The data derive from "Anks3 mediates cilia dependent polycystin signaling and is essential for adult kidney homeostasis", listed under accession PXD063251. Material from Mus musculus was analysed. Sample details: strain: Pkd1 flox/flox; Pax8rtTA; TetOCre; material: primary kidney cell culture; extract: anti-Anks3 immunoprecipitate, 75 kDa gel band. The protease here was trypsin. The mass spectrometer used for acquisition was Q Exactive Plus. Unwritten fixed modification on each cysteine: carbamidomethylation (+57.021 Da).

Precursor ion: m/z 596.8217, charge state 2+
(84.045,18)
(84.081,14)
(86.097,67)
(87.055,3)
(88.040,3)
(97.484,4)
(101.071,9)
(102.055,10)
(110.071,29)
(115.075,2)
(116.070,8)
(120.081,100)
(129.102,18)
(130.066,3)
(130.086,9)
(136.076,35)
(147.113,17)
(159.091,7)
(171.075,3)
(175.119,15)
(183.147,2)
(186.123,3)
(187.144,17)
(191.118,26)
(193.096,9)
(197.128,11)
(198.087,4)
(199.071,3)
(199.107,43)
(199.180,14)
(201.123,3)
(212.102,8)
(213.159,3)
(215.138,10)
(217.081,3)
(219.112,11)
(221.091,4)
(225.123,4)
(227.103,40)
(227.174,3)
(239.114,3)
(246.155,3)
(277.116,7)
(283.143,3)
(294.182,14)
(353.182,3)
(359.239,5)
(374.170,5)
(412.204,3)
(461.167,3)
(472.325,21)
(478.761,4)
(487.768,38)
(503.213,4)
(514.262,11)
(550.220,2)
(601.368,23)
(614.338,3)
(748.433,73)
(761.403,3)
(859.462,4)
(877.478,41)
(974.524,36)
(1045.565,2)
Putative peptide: FAPEFELLAR
Match confidence: very high, 99%
Also possible: none close
PTMs: none; Precursor error: +0.0 ppm; Protein match: DnaJ homolog subfamily C member 10 (Dnajc10, Q9DC23); Location: 706-715; Taxon: Mus musculus
Fragment ions: 175.119: y1; 246.155: y2; 359.239: y3; 472.325: y4; 601.368: y5; 748.433: y6; 877.478: y7; 974.524: y8; 487.768: y8 2+; 1045.565: y9; 219.112: b2; 859.462: y7-H2O; 478.761: y8-H2O 2+; 191.118: a2; 199.107: int(PE-CO); 199.180: int(LL-CO); 227.103: int(PE); 227.174: int(LL); 277.116: int(EF); 374.170: int(PEF); 503.213: int(PEFE); 84.045: imm(E-H2O); 86.097: imm(L/I); 102.055: imm(E); 120.081: imm(F)